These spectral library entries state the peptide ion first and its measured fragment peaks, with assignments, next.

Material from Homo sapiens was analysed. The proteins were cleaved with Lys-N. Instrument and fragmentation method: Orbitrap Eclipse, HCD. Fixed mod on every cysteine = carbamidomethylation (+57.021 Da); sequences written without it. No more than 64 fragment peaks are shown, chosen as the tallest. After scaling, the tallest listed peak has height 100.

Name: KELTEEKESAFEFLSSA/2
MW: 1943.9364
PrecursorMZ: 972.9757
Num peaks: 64
120.081 100 imm F
129.102 88
159.076 15 y2-H2O
175.071 42 SS internal
177.087 31 y2
229.016 19
229.047 14
233.164 24 FL-CO internal
240.133 34 b2-H2O
246.108 15 y3-H2O
249.124 20 FE-CO internal
258.145 24 b2
261.160 23 FL internal
264.119 33 y3
277.118 57 FE internal
371.228 32 b3
424.185 14 FEF internal
470.295 16
600.303 30
601.324 36 b5
632.821 19
637.813 19 b11-H2O++
646.825 20 b11++
656.848 17
691.353 18
697.345 21
702.346 22 b12-H2O++
702.839 19 b12-NH3++
706.853 13
711.340 61 b12++
711.842 62 b12++ M+1
714.386 23
730.361 46 b6
732.861 13
745.873 15
754.375 16
754.867 16
762.367 23
768.380 16
770.882 59
775.872 24 b13-H2O++
776.374 38 b13-NH3++
784.879 73 b13++
785.377 89 b13++ M+1
813.907 17
818.417 14
819.412 25
827.420 32
839.386 17
841.415 28 b14++
858.451 30 b7
876.438 21 b15-NH3++
885.440 17
969.486 21 b8-H2O
987.498 30 b8
1074.525 17 b9
1127.559 18 b10-H2O
1145.573 38 b10
1199.596 49
1292.626 26 b11
1312.672 43
1421.669 48 b12
1568.758 31 b13
1682.837 16
P(correct): 0.99

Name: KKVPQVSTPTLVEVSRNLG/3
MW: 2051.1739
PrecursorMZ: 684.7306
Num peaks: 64
129.102 19 b2++
147.077 5
159.092 6
171.113 6 y2-H2O
181.097 5 TP-H2O internal
183.149 6
198.124 4 PQ-CO internal
199.108 8 TP internal
201.123 7 VE-CO internal
226.118 15 PQ internal
229.034 10
229.117 6 VE internal
257.196 4 b2
294.181 5 PTL-H2O internal
312.194 4 PTL internal
325.186 13 VPQ internal
356.265 15 b3
359.027 3
459.265 6 y4
477.241 4
495.255 3
513.267 4 PQVST internal
524.810 7 b10-H2O++
525.319 4
533.820 5 b10++
546.297 32 y5
554.359 3
559.353 4
567.858 4
572.337 4
576.360 8
581.362 9 b11-H2O++
581.847 7 b11-NH3++
584.318 4 y11-NH3++
590.356 19 b11++
592.835 6 y11++
639.894 7 b12++
645.366 56 y6
680.444 8 b6
704.417 4 b13++
704.918 5 b13++ M+1
756.403 8 y7-H2O
757.390 8 y7-NH3
767.474 4 b7
769.454 8
774.409 100 y7
850.512 6 b8-H2O
857.422 5
868.525 15 b8
873.478 74 y8
878.533 4
929.449 3
932.533 5 b17++
986.563 20 y9
996.545 4
1048.609 9 b10-H2O
1049.636 4
1066.630 10 b10
1087.615 15 y10
1166.640 4 y11-H2O
1179.706 14 b11
1184.672 19 y11
1278.754 4
1617.901 4
P(correct): 0.99

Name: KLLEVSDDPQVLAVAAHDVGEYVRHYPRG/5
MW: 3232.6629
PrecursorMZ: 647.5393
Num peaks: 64
120.081 12
129.102 35
132.102 19
185.129 6
199.108 28
226.118 9
227.102 57
229.022 22
243.134 20
274.105 6
340.183 6
358.197 100
484.316 6 b4
528.927 12 y13+++
552.605 7 y14+++
576.285 14 y15+++
580.050 8
580.305 10
583.380 11 b5
584.301 20
584.556 17
609.307 20 y16+++
617.317 7 y10++
632.986 26 y17+++
642.326 8
666.847 15 y11++
670.679 44 y18+++
678.811 7
679.332 7
689.367 6
699.346 6
699.836 14
702.853 10
703.708 17 y19+++
704.033 19
721.361 17
724.358 16 y12++
726.349 12
734.852 17
735.353 51
740.394 6
740.716 6
741.047 13
745.899 6 b14-NH3++
746.391 6 y20+++
759.902 12
770.965 8
772.407 7
777.393 14
777.900 37
778.737 6 y21+++
782.894 7
791.398 12
791.893 36
807.379 7
828.402 20 y14++
863.929 35 y15++
900.468 36 b8
905.460 7
913.461 12 y16++
948.976 11 y17++
949.479 16 y17++ M+1
1005.514 10 y18++
1125.579 9 b10
P(correct): 0.99

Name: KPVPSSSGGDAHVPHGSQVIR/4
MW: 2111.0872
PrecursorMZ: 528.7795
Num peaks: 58
129.102 57
136.076 17
147.113 5
169.133 25 PV-CO internal
175.119 10 y1
185.092 10 PS internal
193.475 5
197.128 11 PV internal
209.103 9 AH internal
229.020 14
253.087 6
307.214 16 b3-H2O
325.224 22 b3
377.210 13 y10+++
393.712 16
398.727 10 y7++
400.891 14 y11+++
438.171 8
438.245 6 y8-H2O++
447.250 19 y8++
447.746 6
454.714 10
477.248 9 y14+++
477.582 11 y14+++ M+1
487.751 6
522.955 12
523.601 7
524.522 12 p-NH3++++
524.773 10 p-NH3++++ M+1
558.284 18
576.287 6
578.322 7 b6-H2O
581.966 8
582.289 11
596.343 8 b6
596.629 13 y18+++
596.967 18 y18+++ M+1
602.370 9 y5
609.294 7
659.385 26 y6
686.856 7 y13++
715.366 13 y14++
758.877 10 y15++
773.333 10
786.411 8
796.305 7
800.432 16
802.401 9 y16++
802.897 10 y16++ M+1
804.427 11
845.923 14 y17++
876.457 7 y8-NH3
893.494 100 y8
894.483 49
894.943 13
895.384 7
983.466 8 b11
992.554 8 y9
P(correct): 0.99